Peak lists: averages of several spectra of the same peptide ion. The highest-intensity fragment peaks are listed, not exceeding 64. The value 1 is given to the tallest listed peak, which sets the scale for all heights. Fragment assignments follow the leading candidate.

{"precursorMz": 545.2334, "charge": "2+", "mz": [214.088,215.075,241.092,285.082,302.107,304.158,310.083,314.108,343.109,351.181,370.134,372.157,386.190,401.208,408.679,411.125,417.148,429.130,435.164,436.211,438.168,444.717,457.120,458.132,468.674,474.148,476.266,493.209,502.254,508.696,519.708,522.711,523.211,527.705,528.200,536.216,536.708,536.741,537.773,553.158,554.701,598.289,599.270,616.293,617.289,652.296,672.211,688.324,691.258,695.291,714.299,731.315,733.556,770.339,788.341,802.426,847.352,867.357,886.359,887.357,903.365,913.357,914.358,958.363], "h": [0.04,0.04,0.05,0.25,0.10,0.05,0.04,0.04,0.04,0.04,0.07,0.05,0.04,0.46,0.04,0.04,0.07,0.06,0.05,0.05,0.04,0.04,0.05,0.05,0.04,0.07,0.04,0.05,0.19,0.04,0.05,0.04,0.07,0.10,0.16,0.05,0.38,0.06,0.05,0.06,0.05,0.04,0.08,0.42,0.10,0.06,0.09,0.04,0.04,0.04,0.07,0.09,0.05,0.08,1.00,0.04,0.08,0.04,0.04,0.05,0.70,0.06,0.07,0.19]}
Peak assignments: y2 +ER (304.16), y3 +P (401.21), y4 +T (502.25), y5 +N (616.29), y6 +D (731.32), y7 +G (788.34), y8 +D (903.37), b2 +WD (302.11), b4 +GD (474.15), y5-H2O (598.29), y5-NH3 (599.27), y6-NH3 (714.30), y7-H2O (770.34), b6-NH3 (672.21), precursor-H2O^2+ (536.22), precursor-NH3^2+ (536.71), y5 iso1 (617.29)
Candidates:
1) WDGDNTPER: almost certain
Modified residues: none
Intensity explained: 59%
Order not shown by the fragments: E8-R9

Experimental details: The sample was taken from Zea mays. How were the ions fragmented? By CID.